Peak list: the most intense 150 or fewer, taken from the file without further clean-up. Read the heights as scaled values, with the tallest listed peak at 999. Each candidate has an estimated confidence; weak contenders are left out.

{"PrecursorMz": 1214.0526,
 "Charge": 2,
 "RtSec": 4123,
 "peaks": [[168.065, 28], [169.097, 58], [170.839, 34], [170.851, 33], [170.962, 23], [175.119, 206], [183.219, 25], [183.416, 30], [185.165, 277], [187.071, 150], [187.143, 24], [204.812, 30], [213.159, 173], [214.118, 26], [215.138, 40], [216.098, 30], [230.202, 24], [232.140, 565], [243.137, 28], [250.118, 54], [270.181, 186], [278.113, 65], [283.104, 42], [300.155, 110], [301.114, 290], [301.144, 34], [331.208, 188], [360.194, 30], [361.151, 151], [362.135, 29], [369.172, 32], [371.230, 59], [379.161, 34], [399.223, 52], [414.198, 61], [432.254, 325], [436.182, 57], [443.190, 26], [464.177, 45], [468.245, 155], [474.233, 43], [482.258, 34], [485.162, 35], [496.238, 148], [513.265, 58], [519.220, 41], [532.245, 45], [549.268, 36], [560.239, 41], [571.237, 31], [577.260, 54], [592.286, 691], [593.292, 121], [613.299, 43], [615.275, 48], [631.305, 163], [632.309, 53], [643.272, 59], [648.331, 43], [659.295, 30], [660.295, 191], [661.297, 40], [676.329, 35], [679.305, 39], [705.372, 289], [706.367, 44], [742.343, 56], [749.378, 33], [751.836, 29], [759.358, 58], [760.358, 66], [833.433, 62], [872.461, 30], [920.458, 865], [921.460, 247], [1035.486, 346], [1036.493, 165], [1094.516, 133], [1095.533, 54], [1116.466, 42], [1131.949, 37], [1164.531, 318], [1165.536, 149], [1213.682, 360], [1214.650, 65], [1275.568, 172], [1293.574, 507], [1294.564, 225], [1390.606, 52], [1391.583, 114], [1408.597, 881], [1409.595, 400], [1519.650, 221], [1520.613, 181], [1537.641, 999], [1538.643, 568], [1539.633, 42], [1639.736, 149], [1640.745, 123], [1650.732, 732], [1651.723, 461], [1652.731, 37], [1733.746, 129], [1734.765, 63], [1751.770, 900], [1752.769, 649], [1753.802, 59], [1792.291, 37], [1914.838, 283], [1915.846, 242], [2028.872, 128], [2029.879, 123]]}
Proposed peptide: VLGENYTLEDEEDSQIC[+57.0215]TVGR (confidence 0.99)
PTMs: carbamidomethylation on C17
Chemical formula: C100H159N27O41S
Monoisotopic mass: 2426.0907 Da
Mass error: -0.0 ppm
Explained intensity: 79%
Backbone bonds with an ion: 19 of 20
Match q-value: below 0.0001
From protein: 116 kDa U5 small nuclear ribonucleoprotein component (EFTUD2, Q15029)
Position in protein: 509-529
Neutral mass: 2426.091 Da
Explained peaks:
y1: 175.119
y2: 232.140
y3: 331.208
y4: 432.254
y5: 592.286
y6: 705.372
y7: 833.433
y8: 920.458
y9: 1035.486
y10: 1164.531
y11: 1293.574
y12: 1408.597
y13: 1537.641
y14: 1650.732
y15: 1751.770
y16: 1914.838
y17: 2028.872
b2: 213.159
b3: 270.181
b4: 399.223
b5: 513.265
b6: 676.329
y11-H2O: 1275.568
y12-NH3: 1391.583
y13-NH3: 1520.613
b5-NH3: 496.238
b7-H2O: 759.358
b7-NH3: 760.358
a2: 185.165
a4: 371.230
a6: 648.331
internal GE: 187.071
internal TL-CO: 187.143
internal TL: 215.138
internal SQ: 216.098
internal NY-CO: 250.118
internal NY: 278.113
internal GEN-H2O: 283.104
internal LGE: 300.155
internal GEN: 301.114
internal C[+57.0215]TV: 361.151
internal NYT: 379.161
internal LGEN: 414.198
internal GENY: 464.177
internal IC[+57.0215]TV: 474.233
y5 iso1: 593.292
y8 iso1: 921.460
y9 iso1: 1036.493
y10 iso1: 1165.536
y12 iso1: 1409.595
y13 iso1: 1538.643
y14 iso1: 1651.723
y14 iso2: 1652.731
y15 iso1: 1752.769
y16 iso1: 1915.846
y17 iso1: 2029.879

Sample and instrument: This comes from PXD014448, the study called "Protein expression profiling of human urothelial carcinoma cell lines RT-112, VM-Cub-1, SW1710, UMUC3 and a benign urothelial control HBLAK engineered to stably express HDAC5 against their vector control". Organism of origin: Homo sapiens. The sample: strain: VM-CUB-1; material: cultured cells; genotype: HDAC5 overexpression (lentiviral); health: urothelial carcinoma; medium: DMEM GlutaMAX with 10% fetal calf serum. Peptides were produced with trypsin as the protease. The fragmentation method was HCD, and the measurements were made on Q Exactive.